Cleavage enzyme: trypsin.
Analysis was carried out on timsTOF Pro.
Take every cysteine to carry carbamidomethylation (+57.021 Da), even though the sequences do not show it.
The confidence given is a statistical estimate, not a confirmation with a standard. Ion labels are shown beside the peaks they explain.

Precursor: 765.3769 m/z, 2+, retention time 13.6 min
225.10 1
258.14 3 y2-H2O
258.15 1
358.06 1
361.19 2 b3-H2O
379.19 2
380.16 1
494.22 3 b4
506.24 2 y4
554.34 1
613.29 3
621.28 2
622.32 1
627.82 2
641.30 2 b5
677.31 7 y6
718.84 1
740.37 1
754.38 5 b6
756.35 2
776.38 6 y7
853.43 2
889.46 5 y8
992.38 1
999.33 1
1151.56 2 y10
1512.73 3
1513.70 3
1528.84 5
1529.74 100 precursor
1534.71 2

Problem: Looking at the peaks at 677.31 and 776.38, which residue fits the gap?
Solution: Difference 99.07, in line with valine (V) (residue mass 99.07).

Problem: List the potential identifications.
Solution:
1. SKYDFIVGNTEEK	very high

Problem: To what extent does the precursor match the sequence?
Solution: Error -1.1 ppm vs. calculated m/z 765.3777.

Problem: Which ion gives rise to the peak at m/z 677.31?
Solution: Ion: y6. m/z: 677.31. Corresponds to the last 6 residues (GNTEEK), charge 1+.

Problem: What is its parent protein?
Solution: Outer spore wall assembly protein SHE10 (SHE10, P53075), residues 174 to 186.

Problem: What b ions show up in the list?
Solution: b4, b5 and b6.